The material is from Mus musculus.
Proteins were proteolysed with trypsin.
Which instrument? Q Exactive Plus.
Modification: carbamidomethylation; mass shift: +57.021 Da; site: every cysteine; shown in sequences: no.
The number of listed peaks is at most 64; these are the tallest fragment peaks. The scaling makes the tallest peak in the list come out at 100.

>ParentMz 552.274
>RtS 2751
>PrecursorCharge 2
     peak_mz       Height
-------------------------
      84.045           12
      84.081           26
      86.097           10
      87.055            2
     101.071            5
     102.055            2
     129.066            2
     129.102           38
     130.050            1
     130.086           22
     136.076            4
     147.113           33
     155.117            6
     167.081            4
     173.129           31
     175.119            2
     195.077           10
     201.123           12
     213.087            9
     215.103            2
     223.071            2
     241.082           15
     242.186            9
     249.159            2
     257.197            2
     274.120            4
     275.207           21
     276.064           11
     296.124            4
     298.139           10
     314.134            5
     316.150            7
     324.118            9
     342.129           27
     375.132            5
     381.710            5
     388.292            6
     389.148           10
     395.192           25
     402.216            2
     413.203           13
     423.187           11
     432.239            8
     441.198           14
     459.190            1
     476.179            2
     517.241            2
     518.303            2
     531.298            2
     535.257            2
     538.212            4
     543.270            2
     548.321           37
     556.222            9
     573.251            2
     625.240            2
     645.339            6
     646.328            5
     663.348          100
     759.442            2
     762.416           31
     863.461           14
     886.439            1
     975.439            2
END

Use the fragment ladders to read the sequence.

For the precursor at m/z 552.274 in charge state 2+, the neutral mass is 1102.533 Da.

y ions: C-terminus first, starting mass water plus a proton (19.018):
y1 147.113: +128.095 = K
y2 275.207: +128.094 = K
y3 388.292: +113.085 = L/I
y4 548.321: +160.029 = C(+57.02)
y5 663.348: +115.027 = D
y6 762.416: +99.068 = V
y7 863.461: +101.045 = T
Difference between MH+ and the last y ion: 240.08 = residues left unassigned

The b ions, taken from the N-terminus, build up from a proton (1.007):
b? 241.082: +240.075 = residues left unassigned
b? 342.129: +101.047 = T
b? 441.198: +99.069 = V
b? 556.222: +115.024 = D

That gives (240.075 Da)TVDCLKK; these steps do not settle the rest. L = Leu or Ile.

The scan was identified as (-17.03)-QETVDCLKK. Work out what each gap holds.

- (-17.03)-QE: calculated 240.075, observed 240.075
Total: 1102.533 Da calculated, 1102.533 Da from the precursor.

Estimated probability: 0.99
Fragment ions: y1 +K 147.113, y2 +K 275.207, y3 +L 388.292, y4 +C 548.321, y5 +D 663.348, y6 +V 762.416, y6^2 381.710, y7 +T 863.461, y7^2 432.239, b2 +(-17.03)-QE 241.082, b3 +T 342.129, b4 +V 441.198, b5 +D 556.222, y1-H2O 129.102, y1-NH3 130.086, y2-H2O 257.197, y4-NH3 531.298, y5-H2O 645.339, y5-NH3 646.328, b2-H2O 223.071, b3-H2O 324.118, b4-H2O 423.187, b5-H2O 538.212, a1 84.045, a2 213.087, a3 314.134, a4 413.203, precursor-H2O^2 543.270, internal-TV-CO 173.129, internal-TV 201.123, internal-VD 215.103, internal-LK 242.186, internal-CL 274.120, internal-DC 276.064, internal-TVD-H2O 298.139, internal-TVD 316.150, internal-VDC 375.132, internal-DCL 389.148, internal-CLK 402.216, internal-TVDC 476.179, internal-DCLK 517.241, imm(K-NH3) 84.081, imm(L/I) 86.097, imm(Q) 101.071, imm(E) 102.055